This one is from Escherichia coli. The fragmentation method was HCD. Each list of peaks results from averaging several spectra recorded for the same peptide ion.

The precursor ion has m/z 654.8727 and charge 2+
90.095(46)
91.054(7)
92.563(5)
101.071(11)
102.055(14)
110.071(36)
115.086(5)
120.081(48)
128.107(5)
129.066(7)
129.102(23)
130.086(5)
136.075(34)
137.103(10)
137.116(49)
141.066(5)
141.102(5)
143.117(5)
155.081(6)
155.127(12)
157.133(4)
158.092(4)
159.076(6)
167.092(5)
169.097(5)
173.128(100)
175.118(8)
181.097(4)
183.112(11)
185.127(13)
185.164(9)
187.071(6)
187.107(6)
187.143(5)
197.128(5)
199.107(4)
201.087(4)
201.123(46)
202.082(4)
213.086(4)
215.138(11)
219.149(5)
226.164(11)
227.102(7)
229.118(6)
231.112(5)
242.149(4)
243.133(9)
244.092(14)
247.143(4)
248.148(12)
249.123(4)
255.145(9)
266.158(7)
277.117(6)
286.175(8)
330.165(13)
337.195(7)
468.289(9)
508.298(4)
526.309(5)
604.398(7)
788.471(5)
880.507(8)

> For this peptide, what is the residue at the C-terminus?
The residue is lysine (K).

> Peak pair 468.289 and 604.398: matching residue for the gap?
Observed 136.109, residue mass 136.109, matched to lysine (K) with a heavy SILAC label.

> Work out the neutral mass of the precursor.
1307.731 Da, i.e. (m/z − 1.00728) × 2.

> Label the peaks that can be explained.
155.13 = y1, 226.16 = y2, 468.29 = y4, 604.40 = y5, 880.51 = y7, 201.12 = b2, 330.17 = b3, 137.12 = y1-18, 337.20 = y3-18, 183.11 = b2-18, 173.13 = a2, 526.31 = int FEK[+8.0142]L, 102.06 = imm E, 120.08 = imm F

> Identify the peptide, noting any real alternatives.
1. SLEVFEK[+8.0142]LEAK[+8.0142] (confidence 99%)

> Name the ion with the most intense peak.
It is a2 at m/z 173.128: the first 2 residues (SL), charge 1+, minus CO.

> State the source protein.
Cell division protein ZapB (zapB, P0AF36), residues 4 to 14.